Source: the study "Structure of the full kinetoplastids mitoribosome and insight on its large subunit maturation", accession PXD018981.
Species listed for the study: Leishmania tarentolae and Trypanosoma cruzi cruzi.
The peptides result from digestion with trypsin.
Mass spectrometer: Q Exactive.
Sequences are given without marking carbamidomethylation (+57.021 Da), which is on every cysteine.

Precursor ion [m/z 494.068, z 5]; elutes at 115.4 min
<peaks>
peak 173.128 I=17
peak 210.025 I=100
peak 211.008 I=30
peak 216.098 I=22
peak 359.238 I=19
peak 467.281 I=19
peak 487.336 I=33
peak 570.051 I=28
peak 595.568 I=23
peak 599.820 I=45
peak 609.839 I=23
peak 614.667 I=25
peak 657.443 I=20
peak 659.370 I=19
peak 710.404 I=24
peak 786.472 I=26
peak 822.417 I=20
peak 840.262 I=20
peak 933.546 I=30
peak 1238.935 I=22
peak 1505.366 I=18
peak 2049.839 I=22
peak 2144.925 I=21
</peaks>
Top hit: ATNNPKSPTHTVEGVFEAVKALR, probable
Modified residues: none
Formula: C108H176N32O34
Theoretical neutral mass: 2465.3027 Da
Intensity explained: 30%
Precursor neutral mass: 2465.304 Da
Stretches of unproven order: A1-T11, E13-V15, A18-V19, A21-R23
Identified fragments:
359.238,y3
487.336,y4
657.443,y6
786.472,y7
933.546,y8
467.281,y8^2
609.839,y11^2
659.370,y12^2